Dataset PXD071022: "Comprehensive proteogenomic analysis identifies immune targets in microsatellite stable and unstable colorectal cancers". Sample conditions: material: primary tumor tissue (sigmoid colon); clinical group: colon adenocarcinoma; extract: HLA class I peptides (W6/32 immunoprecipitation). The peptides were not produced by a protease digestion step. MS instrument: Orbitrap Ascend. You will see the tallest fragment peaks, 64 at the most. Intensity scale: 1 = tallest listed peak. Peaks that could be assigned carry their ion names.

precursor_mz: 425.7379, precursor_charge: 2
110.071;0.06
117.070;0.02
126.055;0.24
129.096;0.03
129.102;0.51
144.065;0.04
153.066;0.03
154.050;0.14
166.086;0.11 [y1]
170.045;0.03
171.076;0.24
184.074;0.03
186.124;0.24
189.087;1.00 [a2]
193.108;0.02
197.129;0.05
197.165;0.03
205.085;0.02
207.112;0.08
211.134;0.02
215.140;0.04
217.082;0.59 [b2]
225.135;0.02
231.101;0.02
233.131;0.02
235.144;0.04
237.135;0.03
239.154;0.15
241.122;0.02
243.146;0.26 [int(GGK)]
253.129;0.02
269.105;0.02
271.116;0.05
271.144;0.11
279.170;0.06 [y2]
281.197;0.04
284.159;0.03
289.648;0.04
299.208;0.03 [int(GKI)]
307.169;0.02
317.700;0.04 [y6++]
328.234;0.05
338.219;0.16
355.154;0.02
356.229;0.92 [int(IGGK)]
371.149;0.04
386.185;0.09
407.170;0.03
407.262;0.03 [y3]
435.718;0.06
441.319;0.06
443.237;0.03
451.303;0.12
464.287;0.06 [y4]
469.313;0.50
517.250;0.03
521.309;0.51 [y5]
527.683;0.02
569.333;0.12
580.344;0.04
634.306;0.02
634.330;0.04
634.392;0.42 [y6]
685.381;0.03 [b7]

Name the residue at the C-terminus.
F, phenylalanine.

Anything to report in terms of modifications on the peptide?
No, nothing to report.

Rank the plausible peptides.
SEIGGKIF
Probability: 0.99
Alternatives: none

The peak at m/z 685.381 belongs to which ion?
mz=685.381; ion=b7; description=the first 7 residues (SEIGGKI), charge 1+

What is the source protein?
Protein sel-1 homolog 3 (SEL1L3, Q68CR1), residues 531 to 538.

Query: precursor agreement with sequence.
Taking 425.7371 as the calculated m/z, the error equals +1.9 ppm.